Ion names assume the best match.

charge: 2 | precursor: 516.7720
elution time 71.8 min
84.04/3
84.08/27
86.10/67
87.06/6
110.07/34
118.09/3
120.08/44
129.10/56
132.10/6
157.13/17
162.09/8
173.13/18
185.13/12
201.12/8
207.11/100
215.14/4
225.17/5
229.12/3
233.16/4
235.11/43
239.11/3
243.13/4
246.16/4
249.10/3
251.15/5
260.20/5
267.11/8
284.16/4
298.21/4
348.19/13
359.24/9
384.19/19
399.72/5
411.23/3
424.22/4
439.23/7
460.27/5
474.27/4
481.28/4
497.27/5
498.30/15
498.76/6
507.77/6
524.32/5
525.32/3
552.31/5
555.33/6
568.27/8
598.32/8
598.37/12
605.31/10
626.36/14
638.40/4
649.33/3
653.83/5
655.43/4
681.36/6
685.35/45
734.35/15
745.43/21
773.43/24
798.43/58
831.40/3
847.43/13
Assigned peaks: E-18 immonium at 84.04, L/I immonium at 86.10, H immonium at 110.07, y1 at 118.09, F immonium at 120.08, LS-28 internal at 173.13, LS internal at 201.12, a2 at 207.11, TL internal at 215.14, y2-18 at 229.12, b2 at 235.11, HE-28 internal at 239.11, HE-18 internal at 249.10, LH internal at 251.15, HE internal at 267.11, b3 at 348.19, y3 at 384.19, y7^2 at 399.72, STLH internal at 439.23, y4 at 497.27, p-18^2 at 507.77, y5 at 598.32, y6 at 685.35, y7 at 798.43
Rank 1: SFLSTLHEV - 99%
Chemical formula: C47H73N11O15 | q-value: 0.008
Apparently also in the isolation window: ALLEMDARL (2+), giving y1 at 132.10, b2 at 185.13, b3 at 298.21, y3 at 359.24, y4 at 474.27, y5 at 605.31, y6 at 734.35, y7 at 847.43

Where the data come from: This one is from Homo sapiens. The study characterises the HLA class I immunopeptidome of an Ewing sarcoma cell line expressing HLA-A*02:01 to find presented epitopes of the tumour-associated antigen LOXHD1. Cells were analysed before and after interferon gamma exposure, and the eluted peptides were fractionated into pools before LC-MS. No protease was added before measurement. Fragment spectra were generated by HCD and measured on Orbitrap Fusion.